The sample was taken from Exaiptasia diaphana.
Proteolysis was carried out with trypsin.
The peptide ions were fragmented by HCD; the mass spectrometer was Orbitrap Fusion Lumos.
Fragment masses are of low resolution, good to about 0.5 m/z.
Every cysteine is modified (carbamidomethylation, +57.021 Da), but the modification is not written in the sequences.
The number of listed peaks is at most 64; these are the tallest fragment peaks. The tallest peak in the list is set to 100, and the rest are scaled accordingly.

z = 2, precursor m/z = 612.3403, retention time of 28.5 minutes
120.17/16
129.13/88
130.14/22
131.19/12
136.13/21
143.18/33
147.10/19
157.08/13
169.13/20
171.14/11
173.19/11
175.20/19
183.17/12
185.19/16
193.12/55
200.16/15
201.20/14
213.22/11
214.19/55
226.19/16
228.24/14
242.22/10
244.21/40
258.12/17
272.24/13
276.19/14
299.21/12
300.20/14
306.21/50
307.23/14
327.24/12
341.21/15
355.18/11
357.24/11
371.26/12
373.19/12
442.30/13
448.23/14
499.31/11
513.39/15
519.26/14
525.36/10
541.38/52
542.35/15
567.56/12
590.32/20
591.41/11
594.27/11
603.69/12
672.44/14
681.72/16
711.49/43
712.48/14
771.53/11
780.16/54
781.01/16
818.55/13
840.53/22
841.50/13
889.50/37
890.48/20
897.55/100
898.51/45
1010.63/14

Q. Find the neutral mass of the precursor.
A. Evaluating 2 × (m/z − 1.00728) gives 1222.666 Da.

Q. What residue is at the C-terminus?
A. Arginine, written R.

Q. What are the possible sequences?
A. AAALGEVAPATPR
ID confidence: secure

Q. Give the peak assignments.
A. y1 +R (175.20), y2 +P (272.24), y3 +T (373.19), y5 +PA (541.38), y7 +VA (711.49), y8 +E (840.53), y9 +G (897.55), y10 +L (1010.63), b2 +AA (143.18), b3 +A (214.19), b4 +L (327.24), b6 +GE (513.39), a4 (299.21), parent-H2O++ (603.69), y5 isotope (542.35), y7 isotope (712.48), y8 isotope (841.50), y9 isotope (898.51)

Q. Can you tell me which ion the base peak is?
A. m/z 897.55: y9, the last 9 residues (GEVAPATPR), charge 1+.